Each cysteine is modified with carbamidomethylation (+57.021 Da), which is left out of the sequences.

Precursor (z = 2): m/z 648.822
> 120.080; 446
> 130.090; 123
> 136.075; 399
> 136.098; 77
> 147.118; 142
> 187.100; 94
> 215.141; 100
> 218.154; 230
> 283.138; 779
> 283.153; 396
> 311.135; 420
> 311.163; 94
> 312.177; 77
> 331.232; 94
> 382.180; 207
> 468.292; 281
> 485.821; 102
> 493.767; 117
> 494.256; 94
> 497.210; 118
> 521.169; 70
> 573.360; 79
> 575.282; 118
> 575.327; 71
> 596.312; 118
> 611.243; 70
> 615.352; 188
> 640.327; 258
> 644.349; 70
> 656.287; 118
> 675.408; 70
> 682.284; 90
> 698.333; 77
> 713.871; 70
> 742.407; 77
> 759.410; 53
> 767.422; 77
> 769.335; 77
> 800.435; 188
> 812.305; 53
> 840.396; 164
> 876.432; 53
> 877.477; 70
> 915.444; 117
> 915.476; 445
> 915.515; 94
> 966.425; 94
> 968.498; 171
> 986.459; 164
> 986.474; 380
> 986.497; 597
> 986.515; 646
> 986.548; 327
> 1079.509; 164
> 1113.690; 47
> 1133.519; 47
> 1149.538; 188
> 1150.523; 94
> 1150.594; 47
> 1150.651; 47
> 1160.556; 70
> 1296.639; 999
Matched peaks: {"120.080": "Imm-F", "136.075": "Imm-Y", "311.135": "b2", "331.232": "y3", "382.180": "b3", "468.292": "y4", "497.210": "b4", "575.282": "y10++", "611.243": "b5", "615.352": "y5", "682.284": "b6", "800.435": "y7", "915.476": "y8", "966.425": "b8", "968.498": "y9-H2O", "986.497": "y9", "1079.509": "b9", "1133.519": "b10-NH3", "1150.523": "b10", "1296.639": "p"}
Matches:
  FYADNAFHIAK (very high, 99%)
Modifications: none; Molecular formula: C62H85N15O16; Calculated mass: 1295.6299 Da; Explained intensity: 46%; Cleavages seen: 10 of 10; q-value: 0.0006; Protein match: Regulator of microtubule dynamics protein 1 (T265_02268, A0A074ZZQ7)

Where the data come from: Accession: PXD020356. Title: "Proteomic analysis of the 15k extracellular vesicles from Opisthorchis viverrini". Sample origin: Opisthorchis viverrini. Conditions of this sample: material: extracellular vesicles pelleting at 15,000 g (microvesicles); extract: EV cargo (luminal) proteins. Enzymatic digestion was performed using trypsin. The instrument was TripleTOF 6600.